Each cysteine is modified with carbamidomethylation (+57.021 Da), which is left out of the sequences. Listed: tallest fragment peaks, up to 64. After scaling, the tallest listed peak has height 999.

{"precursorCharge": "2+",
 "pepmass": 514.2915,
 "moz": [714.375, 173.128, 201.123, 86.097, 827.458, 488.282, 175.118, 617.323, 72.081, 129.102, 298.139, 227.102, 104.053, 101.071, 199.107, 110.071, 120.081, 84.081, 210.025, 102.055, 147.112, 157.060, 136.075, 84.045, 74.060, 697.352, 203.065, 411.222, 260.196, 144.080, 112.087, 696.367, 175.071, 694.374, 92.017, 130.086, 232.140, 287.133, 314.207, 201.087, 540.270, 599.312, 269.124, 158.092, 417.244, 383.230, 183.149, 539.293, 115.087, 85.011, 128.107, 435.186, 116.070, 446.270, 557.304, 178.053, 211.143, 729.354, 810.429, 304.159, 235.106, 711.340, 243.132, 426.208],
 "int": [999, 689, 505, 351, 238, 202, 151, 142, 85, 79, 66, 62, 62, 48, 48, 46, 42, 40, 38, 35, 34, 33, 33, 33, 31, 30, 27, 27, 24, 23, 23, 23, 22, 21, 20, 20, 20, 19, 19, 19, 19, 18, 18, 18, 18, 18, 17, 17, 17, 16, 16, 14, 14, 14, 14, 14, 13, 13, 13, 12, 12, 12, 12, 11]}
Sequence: TVLPEALER
Match confidence: 99%
Modifications: none
Formula: C45H78N12O15
Mass error: -2.4 ppm
Backbone bonds with an ion: 7 of 8
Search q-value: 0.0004
Precursor neutral mass: 1026.568 Da
Cleavage: one end was not made by the enzyme
Peak identities:
immonium V 72.08
a1 74.06
immonium E-H2O 84.05
immonium L/I 86.10
immonium E 102.06
immonium R-NH3 112.09
y1-NH3 158.09
a2 173.13
y1 175.12
LP-CO internal 183.15
PE-CO internal 199.11
EA internal 201.09
b2 201.12
LP internal 211.14
PE internal 227.10
LE internal 243.13
y2-NH3 287.13
PEA internal 298.14
y2 304.16
b3 314.21
LPEA internal 411.22
y3 417.24
y4 488.28
y5-H2O 599.31
y5 617.32
y6-H2O 696.37
y6-NH3 697.35
y6 714.38
y7-NH3 810.43
y7 827.46

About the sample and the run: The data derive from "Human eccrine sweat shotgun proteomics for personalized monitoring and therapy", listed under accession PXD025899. Sample from Homo sapiens. Recorded for this sample: material: eccrine sweat; clinical group: healthy. Protease: trypsin. Spectra were acquired on Q Exactive Plus. Multiply charged fragments may be listed at their singly charged m/z, since the data were charge-deconvoluted.